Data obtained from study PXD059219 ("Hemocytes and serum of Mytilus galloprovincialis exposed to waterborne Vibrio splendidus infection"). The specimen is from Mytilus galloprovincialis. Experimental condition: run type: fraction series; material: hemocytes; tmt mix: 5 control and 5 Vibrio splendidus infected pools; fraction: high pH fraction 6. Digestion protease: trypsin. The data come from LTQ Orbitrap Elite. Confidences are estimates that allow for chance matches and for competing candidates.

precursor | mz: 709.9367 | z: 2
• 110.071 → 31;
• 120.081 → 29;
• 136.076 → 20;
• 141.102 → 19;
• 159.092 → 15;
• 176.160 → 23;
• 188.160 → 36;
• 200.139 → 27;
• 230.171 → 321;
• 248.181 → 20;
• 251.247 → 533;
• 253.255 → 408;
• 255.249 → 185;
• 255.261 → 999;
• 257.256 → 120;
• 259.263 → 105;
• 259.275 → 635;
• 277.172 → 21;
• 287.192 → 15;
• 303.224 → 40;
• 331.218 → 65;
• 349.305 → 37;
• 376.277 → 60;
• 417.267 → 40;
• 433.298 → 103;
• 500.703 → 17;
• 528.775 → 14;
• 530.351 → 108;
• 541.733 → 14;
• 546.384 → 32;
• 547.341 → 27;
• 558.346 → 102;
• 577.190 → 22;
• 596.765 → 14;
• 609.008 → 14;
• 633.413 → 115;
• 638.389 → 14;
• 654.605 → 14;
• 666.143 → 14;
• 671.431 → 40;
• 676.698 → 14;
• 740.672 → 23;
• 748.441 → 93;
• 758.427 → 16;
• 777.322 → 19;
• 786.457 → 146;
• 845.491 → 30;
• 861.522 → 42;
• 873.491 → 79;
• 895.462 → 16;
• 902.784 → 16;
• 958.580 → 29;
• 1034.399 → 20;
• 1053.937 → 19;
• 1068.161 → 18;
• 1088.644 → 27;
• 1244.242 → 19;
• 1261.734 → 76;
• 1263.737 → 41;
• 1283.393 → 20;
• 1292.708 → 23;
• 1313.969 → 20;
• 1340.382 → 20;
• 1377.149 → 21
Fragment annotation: intact tag (230.171); a1 (303.224); b1 (331.218); y1 (376.277); a2 (417.267); y2 (433.298); a3 (530.351); y3 (546.384); b3 (558.346); y4 (633.413); b4 (671.431); y5 (748.441); b5 (786.457); a6 (845.491); y6 (861.522); b6 (873.491); y8 (1088.644)
Best match: [+229.1629]-TNILDSIGK[+229.1629]
Estimated confidence: secure, 99%
Chemical formula: C57[13C]8H113N13[15N]2O19
Precursor mass error: +3.0 ppm
Matched intensity: 27%
Bonds covered: 7 of 8
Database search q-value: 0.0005
Species: Mytilus galloprovincialis